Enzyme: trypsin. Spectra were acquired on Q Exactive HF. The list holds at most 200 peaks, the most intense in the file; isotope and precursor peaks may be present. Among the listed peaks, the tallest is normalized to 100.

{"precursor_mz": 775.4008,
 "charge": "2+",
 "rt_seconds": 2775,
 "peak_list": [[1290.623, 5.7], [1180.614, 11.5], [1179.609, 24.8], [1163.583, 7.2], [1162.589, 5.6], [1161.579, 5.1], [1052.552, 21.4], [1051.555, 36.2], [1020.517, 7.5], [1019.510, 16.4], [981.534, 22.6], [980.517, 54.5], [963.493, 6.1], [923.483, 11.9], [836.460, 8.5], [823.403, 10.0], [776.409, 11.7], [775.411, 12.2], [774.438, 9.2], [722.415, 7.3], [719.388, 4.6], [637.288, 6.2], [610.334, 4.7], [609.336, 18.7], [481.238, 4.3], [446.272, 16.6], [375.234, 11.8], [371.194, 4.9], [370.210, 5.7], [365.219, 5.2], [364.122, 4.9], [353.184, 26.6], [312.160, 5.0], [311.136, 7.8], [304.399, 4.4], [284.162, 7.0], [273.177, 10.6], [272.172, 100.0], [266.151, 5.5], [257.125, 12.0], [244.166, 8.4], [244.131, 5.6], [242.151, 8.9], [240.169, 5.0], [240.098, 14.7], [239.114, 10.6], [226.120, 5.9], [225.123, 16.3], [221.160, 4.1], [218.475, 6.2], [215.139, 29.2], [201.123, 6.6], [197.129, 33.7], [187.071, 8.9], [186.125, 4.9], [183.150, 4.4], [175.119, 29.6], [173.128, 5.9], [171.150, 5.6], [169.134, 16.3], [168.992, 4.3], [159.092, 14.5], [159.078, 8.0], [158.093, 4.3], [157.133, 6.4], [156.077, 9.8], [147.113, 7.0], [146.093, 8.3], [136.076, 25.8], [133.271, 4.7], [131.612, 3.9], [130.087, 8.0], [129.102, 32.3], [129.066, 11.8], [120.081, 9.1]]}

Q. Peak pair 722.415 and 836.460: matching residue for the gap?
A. That is a gap of 114.045, so it matches asparagine (N) (residue mass 114.043).

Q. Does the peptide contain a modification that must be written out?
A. The answer is no.

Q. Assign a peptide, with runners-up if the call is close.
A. ELQQAGSNLYASIR
Est. probability: 99%

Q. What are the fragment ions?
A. internal AG 129.07, immonium Y 136.08, y1-NH3 158.09, internal AS 159.08, internal SI-CO 173.13, y1 175.12, internal SI 201.12, a2 215.14, b2-H2O 225.12, internal LQ 242.15, internal QQ 257.13, b3-H2O 353.18, internal LQQ 370.21, b3 371.19, y3 375.23, y4 446.27, b4-H2O 481.24, y5 609.34, y5 iso1 610.33, y6 722.42, y7 836.46, y8 923.48, y9-NH3 963.49, y9 980.52, y10 1051.56, y10 iso1 1052.55, y11-NH3 1162.59, y11-NH3 iso1 1163.58, y11 1179.61, y11 iso1 1180.61

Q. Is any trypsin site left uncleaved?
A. The peptide contains none.

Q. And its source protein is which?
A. 6-phosphogluconolactonase (Aud_000639, A0A8E0QIF0, Aspergillus udagawae), residues 288 to 301; number of other genes with the same peptide: 4.

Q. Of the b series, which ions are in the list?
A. b3.